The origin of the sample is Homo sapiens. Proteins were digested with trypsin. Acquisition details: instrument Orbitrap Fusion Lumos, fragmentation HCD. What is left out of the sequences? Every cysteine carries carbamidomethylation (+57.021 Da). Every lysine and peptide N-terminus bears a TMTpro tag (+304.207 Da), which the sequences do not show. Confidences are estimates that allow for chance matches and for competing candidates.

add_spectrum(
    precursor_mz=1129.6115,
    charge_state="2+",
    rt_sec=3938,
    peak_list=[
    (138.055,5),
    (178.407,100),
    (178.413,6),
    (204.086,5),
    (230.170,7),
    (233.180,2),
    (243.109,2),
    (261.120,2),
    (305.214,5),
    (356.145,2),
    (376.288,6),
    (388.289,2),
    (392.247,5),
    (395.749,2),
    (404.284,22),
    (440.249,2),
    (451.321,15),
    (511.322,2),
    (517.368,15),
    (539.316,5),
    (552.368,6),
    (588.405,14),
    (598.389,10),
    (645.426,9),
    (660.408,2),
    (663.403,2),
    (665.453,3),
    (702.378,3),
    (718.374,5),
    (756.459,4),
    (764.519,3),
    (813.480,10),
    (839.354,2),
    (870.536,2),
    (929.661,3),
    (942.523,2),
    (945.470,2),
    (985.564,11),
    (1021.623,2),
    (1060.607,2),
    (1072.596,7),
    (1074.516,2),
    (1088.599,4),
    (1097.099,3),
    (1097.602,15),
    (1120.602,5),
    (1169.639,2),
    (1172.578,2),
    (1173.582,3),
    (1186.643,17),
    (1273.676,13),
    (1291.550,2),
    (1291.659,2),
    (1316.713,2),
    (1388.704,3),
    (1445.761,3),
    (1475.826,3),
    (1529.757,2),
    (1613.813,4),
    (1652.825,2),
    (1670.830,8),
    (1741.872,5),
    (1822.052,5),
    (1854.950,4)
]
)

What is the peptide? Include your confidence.
VIAGPQDSPFEGGTFK
P(correct): 90%

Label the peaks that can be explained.
305.214 whole tag
376.288 a1
404.284 b1
451.321 y1
517.368 b2
588.405 b3
598.389 y2
645.426 b4
756.459 y4
813.480 y5
870.536 b6
942.523 y6
985.564 b7
1072.596 b8
1169.639 b9
1186.643 y8
1273.676 y9
1316.713 b10
1388.704 y10
1445.761 b11
1613.813 y12
1652.825 y13-H2O
1670.830 y13
1741.872 y14
1854.950 y15

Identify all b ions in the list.
b1, b2, b3, b4, b6, b7, b8, b9, b10 and b11.